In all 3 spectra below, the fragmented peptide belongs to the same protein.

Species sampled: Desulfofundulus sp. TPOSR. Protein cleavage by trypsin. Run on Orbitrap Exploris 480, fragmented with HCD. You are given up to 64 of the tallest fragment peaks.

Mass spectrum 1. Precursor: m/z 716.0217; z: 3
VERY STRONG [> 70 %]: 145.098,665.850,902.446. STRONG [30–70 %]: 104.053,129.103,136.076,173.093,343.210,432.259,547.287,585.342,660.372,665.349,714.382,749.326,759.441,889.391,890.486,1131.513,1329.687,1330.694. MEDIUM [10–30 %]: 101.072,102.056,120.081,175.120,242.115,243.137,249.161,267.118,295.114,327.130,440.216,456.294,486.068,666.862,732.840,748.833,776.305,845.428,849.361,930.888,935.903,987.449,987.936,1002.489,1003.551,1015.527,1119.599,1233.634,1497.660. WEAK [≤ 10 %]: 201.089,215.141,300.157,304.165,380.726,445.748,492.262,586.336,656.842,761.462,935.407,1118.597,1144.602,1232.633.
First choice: M[Oxidation]HTQDFLLEIGMEEIPAR, probability 0.99
Fragment annotation:
  175.120 y1 +R
  343.210 y3 +PA
  456.294 y4 +I
  585.342 y5 +E
  714.382 y6 +E
  845.428 y7 +M
  902.446 y8 +G
  1015.527 y9 +I
  776.305 b6
  889.391 b7 +L
  1131.513 b9 +LE
  300.157 int EIG
  101.072 imm Q
  102.056 imm E
  104.053 imm M
  120.081 imm F

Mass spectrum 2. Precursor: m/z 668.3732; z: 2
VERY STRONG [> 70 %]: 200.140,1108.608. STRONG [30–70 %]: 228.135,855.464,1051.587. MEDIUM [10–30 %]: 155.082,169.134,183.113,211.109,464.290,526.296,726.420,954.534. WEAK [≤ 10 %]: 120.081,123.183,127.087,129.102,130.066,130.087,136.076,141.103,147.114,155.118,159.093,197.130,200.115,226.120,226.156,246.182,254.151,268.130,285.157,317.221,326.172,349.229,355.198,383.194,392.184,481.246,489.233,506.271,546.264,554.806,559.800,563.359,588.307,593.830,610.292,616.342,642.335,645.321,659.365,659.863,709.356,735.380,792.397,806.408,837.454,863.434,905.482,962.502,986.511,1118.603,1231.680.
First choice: NLGPVEYVFAVK, probability 0.99
Fragment annotation:
  147.114 y1 +K
  246.182 y2 +V
  317.221 y3 +A
  464.290 y4 +F
  563.359 y5 +V
  726.420 y6 +Y
  855.464 y7 +E
  954.534 y8 +V
  1051.587 y9 +P
  526.296 y9^2+
  1108.608 y10 +G
  554.806 y10^2+
  228.135 b2 +NL
  285.157 b3 +G
  129.102 y1-H2O
  130.087 y1-NH3
  355.198 y6-NH3^2+
  837.454 y7-H2O
  211.109 b2-NH3
  268.130 b3-NH3
  200.140 a2
  659.365 parent-H2O^2+
  659.863 parent-NH3^2+
  127.087 int GP-CO
  155.082 int GP
  169.134 int PV-CO
  197.130 int PV
  254.151 int GPV
  326.172 int PVE
  383.194 int GPVE
  392.184 int VEY
  481.246 int YVFA
  588.307 int PVEYV
  120.081 imm F
  136.076 imm Y

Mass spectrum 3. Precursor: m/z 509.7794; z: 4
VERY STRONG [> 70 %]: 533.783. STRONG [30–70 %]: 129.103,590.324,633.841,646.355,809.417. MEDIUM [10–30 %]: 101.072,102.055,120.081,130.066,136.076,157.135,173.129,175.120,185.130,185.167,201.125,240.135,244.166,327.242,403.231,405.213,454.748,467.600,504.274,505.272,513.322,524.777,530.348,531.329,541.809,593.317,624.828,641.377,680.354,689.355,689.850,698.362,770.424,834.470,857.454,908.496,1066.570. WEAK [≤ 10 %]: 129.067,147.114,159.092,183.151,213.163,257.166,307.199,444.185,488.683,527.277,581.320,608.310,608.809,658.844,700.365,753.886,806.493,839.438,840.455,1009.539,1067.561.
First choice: KVVWQESLGTVYDKVER, probability 0.99
Fragment annotation:
  175.120 y1 +R
  403.231 y3 +VE
  531.329 y4 +K
  646.355 y5 +D
  809.417 y6 +Y
  405.213 y6^2+
  908.496 y7 +V
  454.748 y7^2+
  1009.539 y8 +T
  505.272 y8^2+
  1066.570 y9 +G
  533.783 y9^2+
  590.324 y10^2+ +L
  633.841 y11^2+ +S
  698.362 y12^2+ +E
  327.242 b3 +KVV
  513.322 b4 +W
  257.166 b4^2+
  641.377 b5 +Q
  770.424 b6 +E
  857.454 b7 +S
  524.777 y9-H2O^2+
  581.320 y10-H2O^2+
  624.828 y11-H2O^2+
  689.355 y12-H2O^2+
  689.850 y12-NH3^2+
  753.886 y13-NH3^2+
  839.438 b7-H2O
  173.129 int SL-CO
  201.125 int SL
  101.072 imm Q
  102.055 imm E
  136.076 imm Y
  159.092 imm W

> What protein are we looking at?
Glycine--tRNA ligase beta subunit (glyS, A0A1M6A5V4, Desulfofundulus thermosubterraneus).

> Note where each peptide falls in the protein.
MHTQDFLLEIGMEEIPAR (1-18), NLGPVEYVFAVK (109-120), KVVWQESLGTVYDKVER (350-366).

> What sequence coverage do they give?
47/701 residues (7%).